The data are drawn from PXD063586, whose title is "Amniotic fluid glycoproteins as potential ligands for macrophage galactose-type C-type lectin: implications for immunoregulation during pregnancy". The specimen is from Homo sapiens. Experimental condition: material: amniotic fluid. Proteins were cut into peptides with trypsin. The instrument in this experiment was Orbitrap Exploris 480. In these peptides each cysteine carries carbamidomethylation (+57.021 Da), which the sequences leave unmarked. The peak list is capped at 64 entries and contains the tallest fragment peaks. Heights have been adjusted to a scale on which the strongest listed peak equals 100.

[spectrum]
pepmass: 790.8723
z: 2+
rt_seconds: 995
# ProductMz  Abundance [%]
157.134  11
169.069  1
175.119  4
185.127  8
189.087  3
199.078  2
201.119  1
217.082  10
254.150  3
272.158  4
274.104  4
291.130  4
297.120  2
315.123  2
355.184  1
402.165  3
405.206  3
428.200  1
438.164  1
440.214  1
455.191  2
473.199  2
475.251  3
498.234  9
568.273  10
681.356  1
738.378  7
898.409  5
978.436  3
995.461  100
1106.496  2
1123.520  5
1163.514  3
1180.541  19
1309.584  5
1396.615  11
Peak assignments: 175.119 -> y1, 405.206 -> y3, 568.273 -> y4, 681.356 -> y5, 738.378 -> y6, 898.409 -> y7, 995.461 -> y8, 498.234 -> y8++, 1123.520 -> y9, 1180.541 -> y10, 1309.584 -> y11, 1396.615 -> y12, 185.127 -> b2, 272.158 -> b3, 978.436 -> y8-NH3, 1106.496 -> y9-NH3, 1163.514 -> y10-NH3, 254.150 -> b3-H2O, 440.214 -> b5-H2O, 157.134 -> a2, 189.087 -> int(SE-CO), 217.082 -> int(SE), 274.104 -> int(SEG), 402.165 -> int(SEGQ)
Peptide matches:
- ALSEGQPCGIYTER (0.99)
Mods: only the fixed ones | Calculated monoisotopic mass: 1579.7301 Da | Precursor mass error: -0.0 ppm | Matched intensity: 91% | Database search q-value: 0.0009 | From protein: Insulin-like growth factor-binding protein 3 (IGFBP3, P17936) | Organism: Homo sapiens | Measured neutral mass: 1579.730 Da | Termini: one end was not made by the enzyme